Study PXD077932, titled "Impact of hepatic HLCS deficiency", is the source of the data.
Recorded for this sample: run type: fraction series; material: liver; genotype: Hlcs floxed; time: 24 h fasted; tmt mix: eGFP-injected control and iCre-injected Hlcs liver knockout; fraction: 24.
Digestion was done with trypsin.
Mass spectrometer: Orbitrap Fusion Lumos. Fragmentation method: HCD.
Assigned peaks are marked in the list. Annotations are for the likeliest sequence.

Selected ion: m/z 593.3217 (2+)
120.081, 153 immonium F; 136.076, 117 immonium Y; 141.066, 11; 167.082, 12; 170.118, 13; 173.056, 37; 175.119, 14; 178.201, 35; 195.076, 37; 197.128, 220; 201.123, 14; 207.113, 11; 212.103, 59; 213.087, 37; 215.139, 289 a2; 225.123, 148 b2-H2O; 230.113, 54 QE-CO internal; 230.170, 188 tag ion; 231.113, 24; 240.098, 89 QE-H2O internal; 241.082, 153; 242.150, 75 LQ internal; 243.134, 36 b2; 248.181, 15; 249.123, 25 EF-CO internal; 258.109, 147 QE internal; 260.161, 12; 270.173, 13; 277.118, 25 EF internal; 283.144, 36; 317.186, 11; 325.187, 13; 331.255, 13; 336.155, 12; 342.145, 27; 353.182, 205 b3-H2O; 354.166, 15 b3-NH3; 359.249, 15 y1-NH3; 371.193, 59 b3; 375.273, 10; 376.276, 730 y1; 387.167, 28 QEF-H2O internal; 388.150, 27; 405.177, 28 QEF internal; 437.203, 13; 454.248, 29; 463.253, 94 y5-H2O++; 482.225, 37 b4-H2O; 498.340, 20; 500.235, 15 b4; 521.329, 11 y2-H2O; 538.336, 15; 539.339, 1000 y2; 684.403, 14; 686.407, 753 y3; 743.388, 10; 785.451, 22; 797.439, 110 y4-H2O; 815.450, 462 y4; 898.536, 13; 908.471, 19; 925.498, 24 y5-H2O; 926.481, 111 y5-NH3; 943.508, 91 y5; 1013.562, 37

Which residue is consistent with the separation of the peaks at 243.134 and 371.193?
Between the peaks lies a gap of 128.059, matching glutamine (Q), for which the residue mass is 128.059.

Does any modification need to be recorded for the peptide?
Affirmative: a TMT 6/10/11-plex tag on K7.

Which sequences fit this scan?
ELQEFYK(tmt)
Est. probability: 0.99
Runners-up: none close